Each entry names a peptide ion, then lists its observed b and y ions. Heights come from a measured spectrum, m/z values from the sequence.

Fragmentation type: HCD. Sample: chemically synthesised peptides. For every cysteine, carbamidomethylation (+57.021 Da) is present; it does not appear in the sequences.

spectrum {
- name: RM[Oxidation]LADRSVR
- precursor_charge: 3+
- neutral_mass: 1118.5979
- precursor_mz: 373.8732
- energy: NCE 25
175.119|31 y1
259.164|100 y4++
304.144|15 b2
361.219|25 y3
380.200|13 b6++
417.228|13 b3
473.250|11 b8++
482.256|15 y8++
603.292|23 b5
}

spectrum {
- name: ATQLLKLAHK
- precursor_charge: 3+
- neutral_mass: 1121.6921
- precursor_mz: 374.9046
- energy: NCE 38
147.113|48 y1
173.092|22 b2
284.172|100 y2
298.698|3 y5++
301.151|6 b3
355.209|54 y3
411.782|2 y7++
414.235|4 b4
468.293|70 y4
596.388|52 y5
709.472|36 y6
768.498|3 b7
822.556|19 y7
}

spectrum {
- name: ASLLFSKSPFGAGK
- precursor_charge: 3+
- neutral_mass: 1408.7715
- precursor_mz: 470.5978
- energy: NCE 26
147.113|13 y1
159.076|26 b2
204.134|7 y2
272.160|13 b3
288.661|4 y6++
332.193|9 y4
396.224|6 y8++
439.740|20 y9++
479.261|10 y5
513.274|100 y10++
569.816|92 y11++
626.358|69 y12++
663.346|21 y7
669.874|57 y13++
791.441|5 y8
878.473|9 y9
1025.542|6 y10
}

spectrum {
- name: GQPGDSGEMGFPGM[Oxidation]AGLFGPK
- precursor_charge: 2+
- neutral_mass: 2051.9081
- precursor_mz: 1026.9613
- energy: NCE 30
147.113|1 y1
186.087|19 b2
244.166|13 y2
283.140|1 b3
301.187|27 y3
448.255|23 y4
495.758|2 y10++
561.340|6 y5
599.242|5 b7
618.361|12 y6
689.398|13 y7
728.285|4 b8
836.433|2 y8
859.325|2 b9
893.455|10 y9
916.346|2 b10
934.421|65 y19++
990.508|100 y10
1063.415|7 b11
1137.576|11 y11
1194.598|28 y12
1325.638|14 y13
1454.681|2 y14
1511.702|5 y15
1598.734|4 y16
}

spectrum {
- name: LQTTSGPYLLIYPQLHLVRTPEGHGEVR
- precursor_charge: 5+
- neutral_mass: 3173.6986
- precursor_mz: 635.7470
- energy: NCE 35
175.119|14 y1
242.150|18 b2
274.187|37 y2
299.159|1 y5++
327.670|2 y6++
343.198|4 b3
403.230|3 y3
440.717|2 y8++
460.251|6 y4
496.267|9 y13+++
531.277|1 b5
533.962|3 y14+++
569.292|5 y10++
576.648|4 y15+++
588.299|11 b6
597.310|12 y5
608.999|69 y16+++
618.826|15 y11++
654.332|13 y6
663.354|18 y17+++
675.368|27 y12++
685.352|5 b7
743.897|55 y13++
783.374|2 y7
800.439|45 y14++
848.415|9 b8
864.469|24 y15++
880.427|10 y8
912.995|100 y16++
913.496|100 b16++
961.499|3 b9
981.475|5 y9
994.527|30 y17++
1051.069|10 y18++
1107.611|6 y19++
1164.153|1 y20++
1245.684|1 y21++
1349.728|1 y12
}